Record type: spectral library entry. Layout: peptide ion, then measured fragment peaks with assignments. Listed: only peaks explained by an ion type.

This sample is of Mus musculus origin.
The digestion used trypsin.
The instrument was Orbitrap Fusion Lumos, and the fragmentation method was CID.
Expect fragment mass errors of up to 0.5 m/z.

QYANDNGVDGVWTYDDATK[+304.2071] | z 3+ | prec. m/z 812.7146
    652.32=1.000 <y8(2+)>
    552.26=0.709 <y2>
    451.19=0.685 <y1>
    993.70=0.662 <b18(2+)>
    943.10=0.594 <b17(2+)>
    1133.40=0.483 <b11>
    933.89=0.326 <b17-18(2+)>
    788.02=0.294 <y11(2+)>
    1134.39=0.236 <b11 13C>
    853.53=0.224 <y5>
    559.34=0.162 <y7(2+)>
    1319.47=0.161 <b12>
    845.31=0.135 <b8-17>
    1116.40=0.122 <b11-17>
    862.26=0.119 <b8>
    553.35=0.111 <y2 13C>
    452.11=0.100 <y1 13C>
    1320.39=0.099 <b12 13C>
    907.36=0.097 <b16(2+)>
    866.06=0.089 <y13(2+)>
    854.42=0.078 <y5 13C>
    710.72=0.078 <b13(2+)>
    567.33=0.070 <b11(2+)>
    623.44=0.069 <y3>
    835.35=0.068 <y5-18>
    738.37=0.066 <y4>
Confidence: very high

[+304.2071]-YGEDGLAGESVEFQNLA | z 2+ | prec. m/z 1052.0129
    1010.50=1.000 <b7>
    1382.75=0.994 <b11>
    1196.54=0.933 <b9>
    1511.92=0.714 <b12>
    907.46=0.672 <y8>
    1093.42=0.606 <y10>
    1786.80=0.365 <b14>
    939.43=0.364 <b6>
    1658.82=0.331 <b13>
    1036.32=0.295 <y9>
    721.32=0.273 <y6>
    1635.85=0.262 <y16>
    1164.45=0.253 <y11>
    1283.58=0.193 <b10>
    592.17=0.156 <y5>
    1364.54=0.155 <b11-18>
    468.14=0.141 <b1>
    445.16=0.123 <y4>
    820.39=0.101 <y7>
    1383.84=0.098 <b11 13C>
Confidence: very high